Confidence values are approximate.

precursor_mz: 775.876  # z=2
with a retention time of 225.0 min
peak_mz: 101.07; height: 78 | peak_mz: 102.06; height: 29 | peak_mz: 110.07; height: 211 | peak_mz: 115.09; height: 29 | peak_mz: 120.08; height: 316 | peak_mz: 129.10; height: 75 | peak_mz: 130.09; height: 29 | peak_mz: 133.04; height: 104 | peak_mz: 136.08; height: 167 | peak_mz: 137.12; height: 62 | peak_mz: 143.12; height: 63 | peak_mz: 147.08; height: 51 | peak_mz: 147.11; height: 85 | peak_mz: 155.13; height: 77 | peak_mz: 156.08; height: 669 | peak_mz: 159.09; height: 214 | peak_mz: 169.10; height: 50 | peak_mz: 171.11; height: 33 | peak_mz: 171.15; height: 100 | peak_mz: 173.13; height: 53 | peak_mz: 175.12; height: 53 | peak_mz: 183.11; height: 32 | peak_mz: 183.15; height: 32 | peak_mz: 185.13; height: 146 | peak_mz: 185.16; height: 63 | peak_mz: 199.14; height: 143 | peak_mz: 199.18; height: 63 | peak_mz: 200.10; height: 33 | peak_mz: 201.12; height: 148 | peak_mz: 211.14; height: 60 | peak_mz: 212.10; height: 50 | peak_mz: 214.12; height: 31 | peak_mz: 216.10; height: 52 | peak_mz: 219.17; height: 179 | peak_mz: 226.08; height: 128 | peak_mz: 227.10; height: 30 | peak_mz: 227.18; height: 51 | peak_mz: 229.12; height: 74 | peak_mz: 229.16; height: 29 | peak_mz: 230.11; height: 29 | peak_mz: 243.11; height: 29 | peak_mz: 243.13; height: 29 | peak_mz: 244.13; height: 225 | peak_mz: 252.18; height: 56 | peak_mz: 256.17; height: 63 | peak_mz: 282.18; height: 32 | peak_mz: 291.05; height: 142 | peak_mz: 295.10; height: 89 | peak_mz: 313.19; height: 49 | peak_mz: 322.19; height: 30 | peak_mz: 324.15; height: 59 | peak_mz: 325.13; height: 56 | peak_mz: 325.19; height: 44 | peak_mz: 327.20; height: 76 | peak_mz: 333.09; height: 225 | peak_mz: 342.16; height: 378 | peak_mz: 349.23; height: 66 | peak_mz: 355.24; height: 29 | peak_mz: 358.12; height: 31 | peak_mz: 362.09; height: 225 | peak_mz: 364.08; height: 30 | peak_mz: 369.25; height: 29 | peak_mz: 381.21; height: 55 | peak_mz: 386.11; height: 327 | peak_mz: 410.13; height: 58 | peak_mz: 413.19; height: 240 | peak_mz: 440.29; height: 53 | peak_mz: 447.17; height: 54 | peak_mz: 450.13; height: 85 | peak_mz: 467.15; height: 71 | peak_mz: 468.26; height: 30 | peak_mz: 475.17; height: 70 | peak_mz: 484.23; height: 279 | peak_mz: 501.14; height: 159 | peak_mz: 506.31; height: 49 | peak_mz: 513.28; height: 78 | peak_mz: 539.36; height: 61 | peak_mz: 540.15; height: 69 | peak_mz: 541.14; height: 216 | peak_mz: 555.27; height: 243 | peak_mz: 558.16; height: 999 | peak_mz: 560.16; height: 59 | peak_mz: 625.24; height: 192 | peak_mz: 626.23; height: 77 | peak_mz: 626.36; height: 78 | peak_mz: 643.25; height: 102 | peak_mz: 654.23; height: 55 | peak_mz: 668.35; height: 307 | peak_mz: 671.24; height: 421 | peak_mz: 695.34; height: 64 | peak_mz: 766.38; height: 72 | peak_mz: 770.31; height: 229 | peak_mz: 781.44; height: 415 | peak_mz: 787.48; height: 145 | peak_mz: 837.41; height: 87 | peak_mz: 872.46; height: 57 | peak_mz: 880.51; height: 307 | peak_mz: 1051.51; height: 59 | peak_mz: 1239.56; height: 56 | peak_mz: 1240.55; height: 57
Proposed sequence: (pyro)-QNC(cam)DGLVILAAAWH
Estimated probability: 0.99
Competing matches: none found
Modified residues: cyclisation to pyroglutamate on the N-terminus and carbamidomethylation on C3; Formula: C69H103N19O20S; Intensity explained: 59%; Protein's organism: Homo sapiens
Fragment assignments: 156.08 y1+; 342.16 y2+; 413.19 y3+; 484.23 y4+; 555.27 y5+; 668.35 y6+; 781.44 y7+; 880.51 y8+; 226.08 b2+; 386.11 b3+; 501.14 b4+; 558.16 b5+; 671.24 b6+; 770.31 b7+; 324.15 y2-H2O+; 540.15 b5-H2O+; 541.14 b5-NH3+; 654.23 b6-NH3+; 358.12 a3+; 643.25 a6+; 143.12 internal GL-CO; 171.11 internal GL; 185.13 internal LA; 199.18 internal IL-CO; 214.12 internal AAA; 227.18 internal IL; 256.17 internal LAA; 327.20 internal LAAA; 333.09 internal C(cam)DG; 369.25 internal ILAA; 101.07 imm(Q); 110.07 imm(H); 133.04 imm(C(cam)); 159.09 imm(W)

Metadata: The origin of the sample is Homo sapiens. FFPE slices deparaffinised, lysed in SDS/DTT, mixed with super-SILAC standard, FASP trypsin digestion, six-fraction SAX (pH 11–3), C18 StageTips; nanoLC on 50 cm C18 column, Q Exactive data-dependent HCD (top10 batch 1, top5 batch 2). The method of fragmentation was HCD.